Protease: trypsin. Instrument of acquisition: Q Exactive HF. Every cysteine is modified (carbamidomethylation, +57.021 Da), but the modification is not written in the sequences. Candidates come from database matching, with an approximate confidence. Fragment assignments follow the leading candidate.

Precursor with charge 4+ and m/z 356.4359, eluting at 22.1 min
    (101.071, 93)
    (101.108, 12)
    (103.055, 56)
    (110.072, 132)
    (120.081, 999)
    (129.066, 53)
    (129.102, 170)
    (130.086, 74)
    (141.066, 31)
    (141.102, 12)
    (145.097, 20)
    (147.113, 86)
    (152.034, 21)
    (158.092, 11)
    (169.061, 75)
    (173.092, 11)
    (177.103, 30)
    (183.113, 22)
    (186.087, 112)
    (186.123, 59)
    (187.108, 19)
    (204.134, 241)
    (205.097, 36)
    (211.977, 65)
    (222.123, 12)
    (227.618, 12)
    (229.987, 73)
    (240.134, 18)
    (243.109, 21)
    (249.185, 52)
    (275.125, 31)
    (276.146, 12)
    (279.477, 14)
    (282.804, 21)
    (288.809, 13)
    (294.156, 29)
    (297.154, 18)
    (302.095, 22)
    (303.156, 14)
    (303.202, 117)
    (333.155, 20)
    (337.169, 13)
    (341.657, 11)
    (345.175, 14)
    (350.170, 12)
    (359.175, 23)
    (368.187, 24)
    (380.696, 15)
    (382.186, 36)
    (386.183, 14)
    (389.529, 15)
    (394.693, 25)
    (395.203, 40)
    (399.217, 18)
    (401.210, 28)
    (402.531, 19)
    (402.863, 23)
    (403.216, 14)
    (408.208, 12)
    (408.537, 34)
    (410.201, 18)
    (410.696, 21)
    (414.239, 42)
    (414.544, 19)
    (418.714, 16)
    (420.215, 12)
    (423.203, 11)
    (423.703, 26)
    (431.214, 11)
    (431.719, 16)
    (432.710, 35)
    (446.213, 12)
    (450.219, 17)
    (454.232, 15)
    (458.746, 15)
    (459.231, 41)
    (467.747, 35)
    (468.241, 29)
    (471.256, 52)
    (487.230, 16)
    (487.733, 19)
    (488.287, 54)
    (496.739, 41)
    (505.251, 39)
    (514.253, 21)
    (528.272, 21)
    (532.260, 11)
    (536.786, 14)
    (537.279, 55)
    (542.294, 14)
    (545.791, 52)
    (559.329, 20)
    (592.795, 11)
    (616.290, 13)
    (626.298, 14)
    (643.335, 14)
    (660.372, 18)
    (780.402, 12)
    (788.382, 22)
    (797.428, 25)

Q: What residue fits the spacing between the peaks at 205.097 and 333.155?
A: The spacing comes out at 128.058. That corresponds to glutamine (Q), residue mass 128.059.

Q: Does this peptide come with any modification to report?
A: No, there is none to report.

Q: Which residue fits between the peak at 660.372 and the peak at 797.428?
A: Gap of 137.056 observed, consistent with residue mass 137.059 for histidine (H).

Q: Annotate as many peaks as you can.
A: 101.071: imm(Q); 101.108: imm(K); 110.072: imm(H); 120.081: imm(F); 129.066: internal AG; 129.102: y1-H2O; 130.086: y1-NH3; 145.097: internal TA-CO; 147.113: y1; 158.092: internal GQ-CO; 173.092: internal TA; 177.103: a2; 186.087: internal GQ; 186.123: y2-H2O; 187.108: y2-NH3; 204.134: y2; 205.097: b2; 243.109: internal GQG; 275.125: internal HH; 288.809: b8^3; 294.156: internal GVH; 303.202: y3; 333.155: b3; 382.186: b7^2; 399.217: y8^2; 414.239: y4-NH3; 423.703: b8-H2O^2; 431.214: internal GVHH; 432.710: b8^2; 458.746: y9-H2O^2; 467.747: y9^2; 471.256: y5-NH3; 487.733: b10-H2O^2; 488.287: y5; 496.739: b10^2; 536.786: y11-H2O^2; 537.279: y11-NH3^2; 542.294: y6-NH3; 545.791: y11^2; 626.298: b6; 643.335: y7-NH3; 660.372: y7; 780.402: y8-NH3; 797.428: y8

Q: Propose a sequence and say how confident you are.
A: FGQGVHHTAGQVGK
P(correct): 99%

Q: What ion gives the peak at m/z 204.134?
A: m/z: 204.134 | Ion: y2 | Description: the last 2 residues (GK), charge 1+

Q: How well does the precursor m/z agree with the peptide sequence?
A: m/z calculated: 356.4364. Resulting error: -1.3 ppm.

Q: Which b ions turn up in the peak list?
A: b2, b3, b6, b7, b8 and b10.